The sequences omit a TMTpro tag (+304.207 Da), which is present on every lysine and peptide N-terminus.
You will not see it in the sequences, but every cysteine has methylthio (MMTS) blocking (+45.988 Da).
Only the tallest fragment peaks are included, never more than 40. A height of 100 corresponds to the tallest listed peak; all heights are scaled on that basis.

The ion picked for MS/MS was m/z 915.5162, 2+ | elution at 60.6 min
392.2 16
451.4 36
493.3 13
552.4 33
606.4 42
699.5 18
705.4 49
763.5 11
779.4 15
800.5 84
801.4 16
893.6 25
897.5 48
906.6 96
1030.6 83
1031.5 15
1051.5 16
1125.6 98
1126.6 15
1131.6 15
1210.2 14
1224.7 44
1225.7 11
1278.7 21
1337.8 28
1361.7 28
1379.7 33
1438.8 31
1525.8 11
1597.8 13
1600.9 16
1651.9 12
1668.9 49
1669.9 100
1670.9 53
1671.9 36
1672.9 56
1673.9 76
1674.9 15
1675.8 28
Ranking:
- STLVGH(ox)DTFTK (prob. 75%)
Assignments:
392.2 16 b1
451.4 36 y1
493.3 13 b2
552.4 33 y2
606.4 42 b3
699.5 18 y3
705.4 49 b4
763.5 11 unassigned
779.4 15 unassigned
800.5 84 y4
801.4 16 y4 isotope
893.6 25 unassigned
897.5 48 b6-H2O
906.6 96 parent-H2O 2+
1030.6 83 b7
1031.5 15 b7 isotope
1051.5 16 y6-NH3
1125.6 98 y7
1126.6 15 y7 isotope
1131.6 15 b8
1210.2 14 unassigned
1224.7 44 y8
1225.7 11 y8 isotope
1278.7 21 b9
1337.8 28 y9
1361.7 28 b10-H2O
1379.7 33 b10
1438.8 31 y10
1525.8 11 unassigned
1597.8 13 unassigned
1600.9 16 unassigned
1651.9 12 unassigned
1668.9 49 unassigned
1669.9 100 unassigned
1670.9 53 unassigned
1671.9 36 unassigned
1672.9 56 unassigned
1673.9 76 unassigned
1674.9 15 unassigned
1675.8 28 unassigned

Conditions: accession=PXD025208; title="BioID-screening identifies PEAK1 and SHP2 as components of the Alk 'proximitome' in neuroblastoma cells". Origin (species): Homo sapiens. Conditions of this sample: strain: neuroblastoma cell line expressing inducible ALK-BirA*; material: cells; extract: streptavidin pull-down of biotinylated proteins. Proteins were digested with trypsin. Spectra from Orbitrap Fusion Lumos, fragmentation method CID. Expect fragment mass errors of up to 0.5 m/z.